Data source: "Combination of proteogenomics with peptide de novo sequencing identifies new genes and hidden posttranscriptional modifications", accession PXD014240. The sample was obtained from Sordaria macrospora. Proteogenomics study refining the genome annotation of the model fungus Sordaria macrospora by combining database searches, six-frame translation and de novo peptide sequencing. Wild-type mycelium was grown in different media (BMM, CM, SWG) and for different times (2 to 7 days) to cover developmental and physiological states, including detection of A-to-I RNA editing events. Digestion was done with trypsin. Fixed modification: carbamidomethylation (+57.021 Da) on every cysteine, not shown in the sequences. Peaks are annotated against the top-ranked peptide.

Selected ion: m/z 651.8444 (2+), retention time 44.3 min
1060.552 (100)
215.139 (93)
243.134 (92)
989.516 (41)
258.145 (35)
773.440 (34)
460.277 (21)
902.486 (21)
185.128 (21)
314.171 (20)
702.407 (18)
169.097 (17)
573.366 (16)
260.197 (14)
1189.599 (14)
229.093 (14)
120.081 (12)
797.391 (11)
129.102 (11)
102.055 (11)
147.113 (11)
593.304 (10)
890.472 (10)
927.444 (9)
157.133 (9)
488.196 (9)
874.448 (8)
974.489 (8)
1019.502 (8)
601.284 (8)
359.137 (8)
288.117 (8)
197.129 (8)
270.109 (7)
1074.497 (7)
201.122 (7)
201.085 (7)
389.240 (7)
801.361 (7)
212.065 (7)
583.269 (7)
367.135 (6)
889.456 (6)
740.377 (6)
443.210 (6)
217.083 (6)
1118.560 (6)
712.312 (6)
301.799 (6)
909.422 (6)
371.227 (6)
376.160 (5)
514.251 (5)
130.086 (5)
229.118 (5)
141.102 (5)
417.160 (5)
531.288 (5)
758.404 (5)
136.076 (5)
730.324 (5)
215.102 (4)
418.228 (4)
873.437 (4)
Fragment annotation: {"102.055": "immonium E", "129.102": "y_1-H2O", "130.086": "y_1-NH3", "147.113": "y_1", "157.133": "internal IA-CO", "185.128": "internal IA", "215.139": "a_2", "217.083": "internal SE", "243.134": "b_2", "260.197": "y_2", "270.109": "internal EAS-H2O", "288.117": "internal EAS", "314.171": "b_3", "371.227": "y_3-H2O", "389.240": "y_3", "417.160": "internal EASE", "460.277": "y_4", "573.366": "y_5", "583.269": "b_6-H2O", "601.284": "b_6", "702.407": "y_6", "712.312": "b_7-H2O", "730.324": "b_7", "773.440": "y_7", "902.486": "y_8", "989.516": "y_9", "1060.552": "y_10", "1189.599": "y_11"}
Candidate: LEASEAEIAELK, confident, 99%
Modified residues: none
Molecular formula: C56H95N13O22
Precursor error: +2.1 ppm
Explained intensity: 68%
Source protein: Uncharacterized protein (SMACR_03465, A0A8S8ZXP4)
Residues: 300-311
Protein's organism: Sordaria macrospora
Residues the ladder does not order: none
Apparently also in the isolation window: NNFEGFGAGNFK (2+), giving b_2 229.093, b_3 376.160, y_6 593.304, y_7 740.377, y_8 797.391